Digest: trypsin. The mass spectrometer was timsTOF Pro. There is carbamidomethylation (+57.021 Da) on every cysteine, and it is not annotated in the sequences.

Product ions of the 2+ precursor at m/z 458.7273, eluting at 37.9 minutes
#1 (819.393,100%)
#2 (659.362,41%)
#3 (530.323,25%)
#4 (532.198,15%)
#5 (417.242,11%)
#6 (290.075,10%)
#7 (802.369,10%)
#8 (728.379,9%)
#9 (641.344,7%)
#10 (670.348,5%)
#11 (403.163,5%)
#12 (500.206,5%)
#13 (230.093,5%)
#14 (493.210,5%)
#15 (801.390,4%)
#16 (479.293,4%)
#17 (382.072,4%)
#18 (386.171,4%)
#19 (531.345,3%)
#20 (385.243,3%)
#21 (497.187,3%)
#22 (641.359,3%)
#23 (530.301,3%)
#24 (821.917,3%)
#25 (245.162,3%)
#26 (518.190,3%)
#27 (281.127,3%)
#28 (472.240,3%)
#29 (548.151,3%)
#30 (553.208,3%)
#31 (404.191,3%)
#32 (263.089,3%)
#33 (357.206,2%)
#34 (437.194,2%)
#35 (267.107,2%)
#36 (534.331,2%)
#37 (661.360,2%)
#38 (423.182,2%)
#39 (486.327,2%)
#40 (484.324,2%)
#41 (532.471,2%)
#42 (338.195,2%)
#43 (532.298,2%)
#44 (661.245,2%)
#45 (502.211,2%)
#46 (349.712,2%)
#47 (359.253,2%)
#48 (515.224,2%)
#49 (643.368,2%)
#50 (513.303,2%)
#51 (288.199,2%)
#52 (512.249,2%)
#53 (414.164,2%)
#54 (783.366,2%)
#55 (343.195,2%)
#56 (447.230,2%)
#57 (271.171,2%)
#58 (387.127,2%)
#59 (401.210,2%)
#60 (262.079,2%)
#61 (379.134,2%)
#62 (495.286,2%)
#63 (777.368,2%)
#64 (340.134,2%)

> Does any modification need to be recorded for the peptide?
No modification to report.

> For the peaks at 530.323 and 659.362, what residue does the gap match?
The residue mass of glutamate (E) is 129.043, which matches the gap of 129.039.

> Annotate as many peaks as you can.
| m/z | ion |
|---|---|
| 230.09 | a2 |
| 271.17 | y2-NH3 |
| 288.20 | y2 |
| 290.08 | int(CE) |
| 387.13 | b3 |
| 417.24 | y3 |
| 500.21 | b4 |
| 530.32 | y4 |
| 532.20 | int(CEIE) |
| 641.36 | y5-H2O |
| 659.36 | y5 |
| 802.37 | y6-NH3 |
| 819.39 | y6 |

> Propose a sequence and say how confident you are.
#1 PCEIELR (confidence 99%)

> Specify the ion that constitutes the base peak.
Peak at m/z 819.393, assigned y6: the last 6 residues (CEIELR), charge 1+.